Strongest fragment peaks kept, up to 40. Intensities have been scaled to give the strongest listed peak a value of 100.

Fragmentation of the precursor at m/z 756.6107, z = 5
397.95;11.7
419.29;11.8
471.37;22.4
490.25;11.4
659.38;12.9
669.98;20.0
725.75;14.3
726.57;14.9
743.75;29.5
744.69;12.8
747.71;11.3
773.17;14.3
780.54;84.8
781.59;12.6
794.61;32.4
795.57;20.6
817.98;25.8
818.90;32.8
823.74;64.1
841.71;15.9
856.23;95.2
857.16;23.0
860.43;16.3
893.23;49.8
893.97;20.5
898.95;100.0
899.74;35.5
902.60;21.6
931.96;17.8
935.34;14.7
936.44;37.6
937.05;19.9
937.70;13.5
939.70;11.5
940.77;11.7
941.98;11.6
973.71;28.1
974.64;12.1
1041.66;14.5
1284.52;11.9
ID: ASIM[Oxidation]APADSLIQNIYTIRPDFKGEISHPIIPQVK [high, 90%]
Modified residues: oxidation on M4
Chemical formula: C171H276N44O50S
Calculated monoisotopic mass: 3778.0128 Da
Mass error: +1.1 ppm
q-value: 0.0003
Source protein: phosphatidylserine decarboxylase (TGME49_269920, S8F4I9)
Protein positions: 493-526
What each peak is:
y7++ 397.95
b4 419.29
y4 471.37
b5 490.25
y20+++ 780.54
y7 794.61
y7 M+1 795.57
y21+++ 817.98
y22+++ 856.23
b9 860.43
y23+++ 898.95
y24+++ 936.44
y27+++ 1041.66

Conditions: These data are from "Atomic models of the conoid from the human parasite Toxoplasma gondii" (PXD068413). Material from Toxoplasma gondii was analysed. enzyme=trypsin. The measurements were made on Orbitrap Eclipse. Fragment masses are of low resolution, good to about 0.5 m/z.